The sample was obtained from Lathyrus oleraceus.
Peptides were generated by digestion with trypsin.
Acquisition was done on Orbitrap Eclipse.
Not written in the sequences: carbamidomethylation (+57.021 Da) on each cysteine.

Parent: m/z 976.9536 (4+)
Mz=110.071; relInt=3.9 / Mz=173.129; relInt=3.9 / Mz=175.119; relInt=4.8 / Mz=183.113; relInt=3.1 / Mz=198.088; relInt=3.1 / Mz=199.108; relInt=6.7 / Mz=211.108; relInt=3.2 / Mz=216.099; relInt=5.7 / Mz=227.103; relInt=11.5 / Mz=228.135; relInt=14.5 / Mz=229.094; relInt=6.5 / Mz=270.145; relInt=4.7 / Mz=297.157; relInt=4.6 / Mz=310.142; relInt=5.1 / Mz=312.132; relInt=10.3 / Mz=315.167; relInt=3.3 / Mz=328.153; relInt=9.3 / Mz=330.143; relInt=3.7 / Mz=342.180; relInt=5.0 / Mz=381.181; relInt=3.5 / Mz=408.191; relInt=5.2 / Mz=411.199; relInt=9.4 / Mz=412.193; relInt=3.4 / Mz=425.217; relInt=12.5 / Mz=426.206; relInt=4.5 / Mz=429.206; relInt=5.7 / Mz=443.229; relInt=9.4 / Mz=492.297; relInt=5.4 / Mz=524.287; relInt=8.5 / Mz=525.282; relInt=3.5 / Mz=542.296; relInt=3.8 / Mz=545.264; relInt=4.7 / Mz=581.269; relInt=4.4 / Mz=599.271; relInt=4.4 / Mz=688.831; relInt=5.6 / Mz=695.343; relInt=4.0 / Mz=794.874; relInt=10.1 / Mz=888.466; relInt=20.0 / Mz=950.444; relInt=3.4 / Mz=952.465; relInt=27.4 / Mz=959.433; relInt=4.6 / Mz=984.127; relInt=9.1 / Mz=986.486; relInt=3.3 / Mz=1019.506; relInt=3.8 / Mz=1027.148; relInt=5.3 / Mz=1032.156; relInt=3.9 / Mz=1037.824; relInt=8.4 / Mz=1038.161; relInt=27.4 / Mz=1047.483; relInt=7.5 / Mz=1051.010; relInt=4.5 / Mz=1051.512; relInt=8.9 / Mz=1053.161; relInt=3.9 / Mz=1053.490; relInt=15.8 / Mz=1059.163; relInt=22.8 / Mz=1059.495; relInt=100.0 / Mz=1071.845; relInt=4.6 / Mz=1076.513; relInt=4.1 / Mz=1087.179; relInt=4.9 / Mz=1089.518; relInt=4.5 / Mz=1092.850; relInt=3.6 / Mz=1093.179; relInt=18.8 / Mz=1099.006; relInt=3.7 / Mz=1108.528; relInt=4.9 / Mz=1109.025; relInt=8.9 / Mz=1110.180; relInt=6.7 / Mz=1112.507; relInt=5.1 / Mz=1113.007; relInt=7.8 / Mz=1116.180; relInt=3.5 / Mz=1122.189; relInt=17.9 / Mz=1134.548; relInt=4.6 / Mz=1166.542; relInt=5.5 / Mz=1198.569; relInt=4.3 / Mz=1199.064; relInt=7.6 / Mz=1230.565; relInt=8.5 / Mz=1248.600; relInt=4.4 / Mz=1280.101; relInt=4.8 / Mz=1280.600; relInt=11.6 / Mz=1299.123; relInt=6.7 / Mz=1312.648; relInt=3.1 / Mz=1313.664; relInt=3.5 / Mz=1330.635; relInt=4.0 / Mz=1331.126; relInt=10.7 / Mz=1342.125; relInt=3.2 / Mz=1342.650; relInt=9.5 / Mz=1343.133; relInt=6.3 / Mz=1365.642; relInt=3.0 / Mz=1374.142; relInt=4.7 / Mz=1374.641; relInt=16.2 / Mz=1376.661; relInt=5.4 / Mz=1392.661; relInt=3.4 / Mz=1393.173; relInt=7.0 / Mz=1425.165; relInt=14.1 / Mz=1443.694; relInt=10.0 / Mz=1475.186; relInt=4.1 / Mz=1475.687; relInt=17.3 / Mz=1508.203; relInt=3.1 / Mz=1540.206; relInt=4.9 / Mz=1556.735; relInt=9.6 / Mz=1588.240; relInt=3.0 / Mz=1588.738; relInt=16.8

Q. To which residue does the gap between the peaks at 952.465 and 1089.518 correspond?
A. The residue mass of histidine (H) is 137.059, which matches the gap of 137.053.

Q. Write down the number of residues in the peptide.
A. Number of residues: 34.

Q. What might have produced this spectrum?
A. INNTVSTPETTSTVEDDENRIPDTWHPSM(+15.99)EGFIR
How sure: 0.99

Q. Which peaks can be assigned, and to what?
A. 952.465 is y8, 1059.163 is y27(3+), 888.466 is y8-64, 1588.738 is y13, 228.135 is b2, 425.217 is b4-18, 1280.600 is y21(2+) isotope, 1331.126 is y22(2+) isotope, 312.132 is int(NNT-18), 794.874 is y13(2+), 1556.735 is b15-18, 443.229 is b4, 328.153 is int(TPE), 1051.512 is y17(2+) isotope, 1109.025 is y18(2+) isotope, 1230.565 is y20(2+), 524.287 is b5-18, 1199.064 is b22-17(2+), 688.831 is y11(2+), 492.297 is y4, 1376.661 is y11, 310.142 is int(TPE-18), 342.180 is b3, 1108.528 is y18(2+), 175.119 is y1, 1280.101 is y21(2+), 1374.142 is y23(2+), 545.264 is y9(2+), 297.157 is int(NTV-18), 1089.518 is y9, 426.206 is b4-17, 1051.010 is y17(2+), 1198.569 is b22-18(2+), 1475.186 is y25(2+), 1330.635 is y22(2+), 110.071 is immonium H, 542.296 is b5, 330.143 is int(NNT), 1092.850 is y28(3+), 525.282 is b5-17, 315.167 is int(NTV), 986.486 is y16(2+), 211.108 is b2-17, 1312.648 is y11-64, 1588.240 is y27(2+), 1365.642 is y23-17(2+)

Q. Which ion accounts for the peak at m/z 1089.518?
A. Ion: y9. m/z: 1089.518. Corresponds to the last 9 residues (HPSMEGFIR), charge 1+.